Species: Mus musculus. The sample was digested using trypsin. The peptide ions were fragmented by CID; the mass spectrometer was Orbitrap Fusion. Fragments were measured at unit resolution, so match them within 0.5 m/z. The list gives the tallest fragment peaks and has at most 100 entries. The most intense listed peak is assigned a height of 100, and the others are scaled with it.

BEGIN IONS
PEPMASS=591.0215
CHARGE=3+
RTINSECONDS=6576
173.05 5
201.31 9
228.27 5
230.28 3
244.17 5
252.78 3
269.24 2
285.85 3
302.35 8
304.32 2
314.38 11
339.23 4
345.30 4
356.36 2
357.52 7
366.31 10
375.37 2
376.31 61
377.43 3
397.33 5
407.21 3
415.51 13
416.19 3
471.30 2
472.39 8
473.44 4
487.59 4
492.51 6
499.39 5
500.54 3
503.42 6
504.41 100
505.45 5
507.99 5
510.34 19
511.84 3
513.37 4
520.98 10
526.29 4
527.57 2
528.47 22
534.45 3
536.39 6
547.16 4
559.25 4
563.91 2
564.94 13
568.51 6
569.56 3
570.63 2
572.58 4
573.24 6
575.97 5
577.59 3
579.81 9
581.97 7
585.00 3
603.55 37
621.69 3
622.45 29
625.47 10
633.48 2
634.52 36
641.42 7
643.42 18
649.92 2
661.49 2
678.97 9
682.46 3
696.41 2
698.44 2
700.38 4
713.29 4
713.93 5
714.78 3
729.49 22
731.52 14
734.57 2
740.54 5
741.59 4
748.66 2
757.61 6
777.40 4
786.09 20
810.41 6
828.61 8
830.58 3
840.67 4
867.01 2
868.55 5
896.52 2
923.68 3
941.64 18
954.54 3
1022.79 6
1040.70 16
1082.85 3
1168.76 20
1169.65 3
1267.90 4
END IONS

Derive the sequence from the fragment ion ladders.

The precursor at m/z 591.0215 with charge 3+ has a neutral mass of 1770.043 Da.

y-ion ladder, read starting at the C-terminus, from H2O plus a proton (19.018):
y1 376.31: +357.29 = K(+229.16)
y2 504.41: +128.10 = Q
y3 603.55: +99.14 = V
y4 731.52: +127.97 = Q
y5 830.58: +99.06 = V
End of the y ladder to MH+: 940.47 = a gap, left open

The b ladder begins at 1.007 (a proton) and is read from the N-terminus:
b2 201.31: +200.30 = a mass that would fit A + E, or L/I + S, or T + V
b3 314.38: +113.07 = L/I
b5 528.47: +214.09 = a mass that would fit D + V, or L/I + T
b6 643.42: +114.95 = D
b ion 757.61: +114.19 = possibly N, or G + G
b ion 828.61: +71.00 = A
b ion 941.64: +113.03 = L/I
b ion 1040.70: +99.06 = V
b ion 1168.76: +128.06 = Q
b ion 1267.90: +99.14 = V
Taking water and the last b ion from MH+ leaves 485.14 = a mass that would fit K(+229.16) + Q

These singly charged ions give only part of the sequence: <gap 200.30>L<gap 214.09>D<gap 114.19>ALVQVQK[TMT6plex]. I and L are not distinguished.

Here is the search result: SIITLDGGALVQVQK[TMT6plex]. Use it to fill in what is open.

SI accounts for the 200.30 gap (calc. 200.116).
TL accounts for the 214.09 gap (calc. 214.132).
GG accounts for the 114.19 gap (calc. 114.043).
The whole peptide comes to 1770.045 Da, against 1770.043 measured.

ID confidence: 0.99
Fragment matches:
b2 201.31
y3^2 302.35
b3 314.38
y4^2 366.31
y1 376.31
y1+i 377.43
b4-18 397.33
y6^2 472.39
y2 504.41
y2+i 505.45
y7^2 507.99
b5-18 510.34
b11^2 520.98
b5 528.47
y9^2 564.94
y3 603.55
y10^2 622.45
b6-18 or b13-18^2 625.47
b13^2 634.52
b6 643.42
y11^2 678.97
b7-18 682.46
y12^2 729.49
y4 731.52
b8 757.61
y13^2 786.09
b9 828.61
y5 830.58
b10 941.64
b11 1040.70
b12 1168.76
b12+i 1169.65
b13 1267.90